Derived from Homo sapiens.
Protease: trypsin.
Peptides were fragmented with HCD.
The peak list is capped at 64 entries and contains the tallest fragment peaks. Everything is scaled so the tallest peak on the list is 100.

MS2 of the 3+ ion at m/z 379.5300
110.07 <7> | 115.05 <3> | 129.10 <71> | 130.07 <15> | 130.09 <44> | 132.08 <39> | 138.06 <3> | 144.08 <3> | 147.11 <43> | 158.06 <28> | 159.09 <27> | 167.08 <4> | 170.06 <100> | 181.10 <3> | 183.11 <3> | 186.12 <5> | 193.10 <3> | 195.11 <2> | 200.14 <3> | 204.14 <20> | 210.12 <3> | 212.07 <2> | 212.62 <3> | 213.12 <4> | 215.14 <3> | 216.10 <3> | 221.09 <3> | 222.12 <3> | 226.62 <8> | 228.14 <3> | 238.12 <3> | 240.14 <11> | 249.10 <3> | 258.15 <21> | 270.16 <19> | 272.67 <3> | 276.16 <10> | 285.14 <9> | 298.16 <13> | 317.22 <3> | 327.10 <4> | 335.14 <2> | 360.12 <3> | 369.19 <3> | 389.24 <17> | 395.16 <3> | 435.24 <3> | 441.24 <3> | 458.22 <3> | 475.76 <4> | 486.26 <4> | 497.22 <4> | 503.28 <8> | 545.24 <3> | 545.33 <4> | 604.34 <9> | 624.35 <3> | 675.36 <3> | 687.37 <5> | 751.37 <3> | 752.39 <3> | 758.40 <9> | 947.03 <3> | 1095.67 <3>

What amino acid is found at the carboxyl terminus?
Lysine (K)

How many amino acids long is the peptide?
The peptide is 9 residues long.

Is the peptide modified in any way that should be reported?
Yes. To be listed: oxidation on M4.

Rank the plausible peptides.
WKAM[+15.9949]TNLEK
How sure: highly likely, 90%

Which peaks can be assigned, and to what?
129.10: y1-H2O, 130.09: y1-NH3, 147.11: y1, 159.09: imm W, 258.15: y2-H2O, 276.16: y2, 298.16: b2-NH3, 369.19: b3-NH3, 389.24: y3, 458.22: internal-TNLE, 475.76: y8++, 486.26: y4-NH3, 503.28: y4, 604.34: y5, 687.37: y6-CH4SO, 751.37: y6, 758.40: y7-CH4SO

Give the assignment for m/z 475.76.
The ion at m/z 475.76 is y8++, corresponding to the last 8 residues (KAMTNLEK), charge 2+.

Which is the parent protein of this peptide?
Transcription factor SOX-5 (SOX5, P35711), residues 594 to 602.

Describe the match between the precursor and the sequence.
-1.2 ppm, based on a calculated m/z of 379.5305.

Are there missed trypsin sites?
Missed cleavages: 1; C-terminal to K2.